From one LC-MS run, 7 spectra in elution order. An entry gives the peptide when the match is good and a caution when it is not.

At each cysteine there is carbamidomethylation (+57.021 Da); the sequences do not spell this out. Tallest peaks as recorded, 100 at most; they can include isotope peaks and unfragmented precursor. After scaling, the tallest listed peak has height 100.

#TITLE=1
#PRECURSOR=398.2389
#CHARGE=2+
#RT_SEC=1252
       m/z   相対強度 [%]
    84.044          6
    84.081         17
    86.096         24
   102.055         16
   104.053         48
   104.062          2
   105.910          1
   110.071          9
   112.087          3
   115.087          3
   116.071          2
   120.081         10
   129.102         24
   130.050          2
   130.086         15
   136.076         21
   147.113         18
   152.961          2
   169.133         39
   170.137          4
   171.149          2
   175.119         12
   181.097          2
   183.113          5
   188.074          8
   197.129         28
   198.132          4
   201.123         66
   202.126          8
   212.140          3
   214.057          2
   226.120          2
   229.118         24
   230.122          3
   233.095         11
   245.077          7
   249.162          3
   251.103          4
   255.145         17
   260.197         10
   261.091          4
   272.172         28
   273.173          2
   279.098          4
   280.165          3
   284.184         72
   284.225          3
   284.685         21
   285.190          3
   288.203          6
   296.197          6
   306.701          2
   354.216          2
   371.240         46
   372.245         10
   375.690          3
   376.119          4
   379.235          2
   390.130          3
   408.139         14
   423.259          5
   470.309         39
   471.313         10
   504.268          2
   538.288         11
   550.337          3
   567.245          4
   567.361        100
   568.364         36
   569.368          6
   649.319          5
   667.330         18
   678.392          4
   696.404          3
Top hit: VEPVVPR [confident]
Formula: C36H62N10O10
Ions assigned: 84.044 = imm(E-18), 102.055 = imm(E), 112.087 = imm(R-17), 169.133 = internal PV-28, 170.137 = internal PV-28+i, 175.119 = y1, 197.129 = internal PV, 198.132 = internal PV+i, 201.123 = a2, 202.126 = a2+i, 229.118 = b2, 230.122 = b2+i, 255.145 = y2-17, 272.172 = y2, 273.173 = y2+i, 284.184 = y5^2, 284.685 = y5^2+i, 296.197 = internal PVV, 354.216 = y3-17, 371.240 = y3, 372.245 = y3+i, 470.309 = y4, 471.313 = y4+i, 550.337 = y5-17, 567.361 = y5, 568.364 = y5+i, 569.368 = y5+2i, 678.392 = y6-18, 696.404 = y6

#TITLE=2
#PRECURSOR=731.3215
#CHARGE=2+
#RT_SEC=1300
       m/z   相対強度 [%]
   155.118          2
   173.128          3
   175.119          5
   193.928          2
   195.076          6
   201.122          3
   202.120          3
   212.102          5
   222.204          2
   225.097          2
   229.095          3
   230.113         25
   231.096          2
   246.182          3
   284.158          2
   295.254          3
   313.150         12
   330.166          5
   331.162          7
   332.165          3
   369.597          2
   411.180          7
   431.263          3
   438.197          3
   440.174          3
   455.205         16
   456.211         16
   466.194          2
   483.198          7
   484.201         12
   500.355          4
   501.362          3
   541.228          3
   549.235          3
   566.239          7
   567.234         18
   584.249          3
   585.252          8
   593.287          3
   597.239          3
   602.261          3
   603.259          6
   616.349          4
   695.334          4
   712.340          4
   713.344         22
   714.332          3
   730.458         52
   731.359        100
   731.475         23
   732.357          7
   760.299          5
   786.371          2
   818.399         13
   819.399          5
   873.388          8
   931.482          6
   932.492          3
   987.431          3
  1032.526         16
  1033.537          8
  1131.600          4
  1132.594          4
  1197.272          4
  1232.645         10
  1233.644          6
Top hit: not identified
Several fragments fit a peptide of similar m/z: TQTVTISDNANAVK/2 at m/z 731.38, with 230.113 = b2, 246.182 = y2, 331.162 = b3, 431.263 = y4, 818.399 = y8, 931.482 = y9, 1032.526 = y10, 1131.600 = y11, 1232.645 = y12

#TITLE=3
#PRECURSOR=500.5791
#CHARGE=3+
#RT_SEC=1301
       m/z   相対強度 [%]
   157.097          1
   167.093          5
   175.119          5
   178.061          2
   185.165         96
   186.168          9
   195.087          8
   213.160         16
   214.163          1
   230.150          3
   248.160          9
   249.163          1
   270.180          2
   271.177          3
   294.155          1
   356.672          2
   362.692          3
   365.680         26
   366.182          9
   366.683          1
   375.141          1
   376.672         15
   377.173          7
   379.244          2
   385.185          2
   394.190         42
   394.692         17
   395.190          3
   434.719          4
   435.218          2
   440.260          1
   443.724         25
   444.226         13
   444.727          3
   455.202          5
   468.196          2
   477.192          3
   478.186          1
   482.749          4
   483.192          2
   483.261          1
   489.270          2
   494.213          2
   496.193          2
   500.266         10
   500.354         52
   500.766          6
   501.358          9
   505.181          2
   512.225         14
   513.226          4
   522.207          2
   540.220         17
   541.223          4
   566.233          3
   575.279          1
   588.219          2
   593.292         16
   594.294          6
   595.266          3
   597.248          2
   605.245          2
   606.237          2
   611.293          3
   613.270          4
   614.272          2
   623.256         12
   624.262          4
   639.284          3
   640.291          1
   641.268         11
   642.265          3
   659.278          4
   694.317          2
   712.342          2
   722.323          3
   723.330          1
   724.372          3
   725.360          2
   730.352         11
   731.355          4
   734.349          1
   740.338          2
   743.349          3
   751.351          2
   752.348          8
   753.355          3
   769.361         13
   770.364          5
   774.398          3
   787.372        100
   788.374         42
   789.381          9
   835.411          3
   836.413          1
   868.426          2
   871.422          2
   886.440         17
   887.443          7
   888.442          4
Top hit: no reliable match

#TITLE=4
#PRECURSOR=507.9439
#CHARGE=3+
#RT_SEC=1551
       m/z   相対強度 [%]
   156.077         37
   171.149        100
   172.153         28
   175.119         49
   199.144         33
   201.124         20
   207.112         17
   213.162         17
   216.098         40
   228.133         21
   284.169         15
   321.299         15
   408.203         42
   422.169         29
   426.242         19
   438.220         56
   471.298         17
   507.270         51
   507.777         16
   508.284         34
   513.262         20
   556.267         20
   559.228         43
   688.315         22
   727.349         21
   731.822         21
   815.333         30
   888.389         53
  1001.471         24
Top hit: no peptide assigned

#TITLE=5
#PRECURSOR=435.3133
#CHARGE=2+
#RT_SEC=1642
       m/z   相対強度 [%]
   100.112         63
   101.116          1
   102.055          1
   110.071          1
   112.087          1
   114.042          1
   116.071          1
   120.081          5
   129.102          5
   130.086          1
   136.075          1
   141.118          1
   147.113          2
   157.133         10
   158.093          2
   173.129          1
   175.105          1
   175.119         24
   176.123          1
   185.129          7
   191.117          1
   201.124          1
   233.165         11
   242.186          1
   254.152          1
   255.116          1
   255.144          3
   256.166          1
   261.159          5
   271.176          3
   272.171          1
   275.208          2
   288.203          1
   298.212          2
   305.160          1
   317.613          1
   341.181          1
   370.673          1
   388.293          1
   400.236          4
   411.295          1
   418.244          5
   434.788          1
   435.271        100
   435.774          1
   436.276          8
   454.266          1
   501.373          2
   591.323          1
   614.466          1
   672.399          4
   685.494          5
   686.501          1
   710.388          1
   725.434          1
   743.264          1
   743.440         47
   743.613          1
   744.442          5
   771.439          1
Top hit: ALAILIKK [probable]
Formula: C42H80N10O9
Ions assigned: 129.102 = y1-18, 130.086 = y1-17, 147.113 = y1, 157.133 = a2, 185.129 = b2, 256.166 = b3, 275.208 = y2, 388.293 = y3, 501.373 = y4, 614.466 = y5, 685.494 = y6, 686.501 = y6+i

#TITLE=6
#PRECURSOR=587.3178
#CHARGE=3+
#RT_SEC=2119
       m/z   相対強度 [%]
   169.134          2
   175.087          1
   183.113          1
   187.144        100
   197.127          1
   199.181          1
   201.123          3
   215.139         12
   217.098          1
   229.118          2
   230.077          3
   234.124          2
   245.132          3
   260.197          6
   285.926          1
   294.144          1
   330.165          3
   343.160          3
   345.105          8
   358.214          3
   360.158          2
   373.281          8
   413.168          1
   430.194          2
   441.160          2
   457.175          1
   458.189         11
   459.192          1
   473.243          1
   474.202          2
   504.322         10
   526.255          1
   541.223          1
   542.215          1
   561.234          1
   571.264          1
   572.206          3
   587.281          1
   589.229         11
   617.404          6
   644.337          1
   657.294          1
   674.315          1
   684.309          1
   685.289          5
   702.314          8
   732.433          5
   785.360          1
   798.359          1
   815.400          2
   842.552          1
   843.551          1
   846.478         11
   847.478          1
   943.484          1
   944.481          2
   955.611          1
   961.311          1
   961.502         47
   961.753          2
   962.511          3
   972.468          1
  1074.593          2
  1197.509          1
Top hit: DNLDAKISSLNSEILK [possible]
Ions assigned: 183.113 = internal IS-18, 187.144 = y3^2, 201.123 = internal IS, 229.118 = internal LD, 230.077 = b2, 260.197 = y2, 330.165 = internal SEI, 343.160 = b3, 373.281 = y3, 430.194 = a4, 441.160 = b4-17, 458.189 = b4, 459.192 = b4+i

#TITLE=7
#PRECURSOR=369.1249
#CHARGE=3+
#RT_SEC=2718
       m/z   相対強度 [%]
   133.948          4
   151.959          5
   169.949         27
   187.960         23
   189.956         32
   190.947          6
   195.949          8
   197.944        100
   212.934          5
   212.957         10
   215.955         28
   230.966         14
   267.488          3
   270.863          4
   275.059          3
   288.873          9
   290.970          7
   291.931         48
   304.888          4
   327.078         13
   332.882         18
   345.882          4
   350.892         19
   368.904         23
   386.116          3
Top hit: no peptide assigned

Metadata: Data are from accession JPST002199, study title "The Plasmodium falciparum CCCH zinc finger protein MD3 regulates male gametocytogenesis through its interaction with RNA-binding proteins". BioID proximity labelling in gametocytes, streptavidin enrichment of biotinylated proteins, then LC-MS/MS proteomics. Recorded for this sample: organism: Plasmodium falciparum. Peptides were produced with trypsin as the protease. Fragmented by HCD.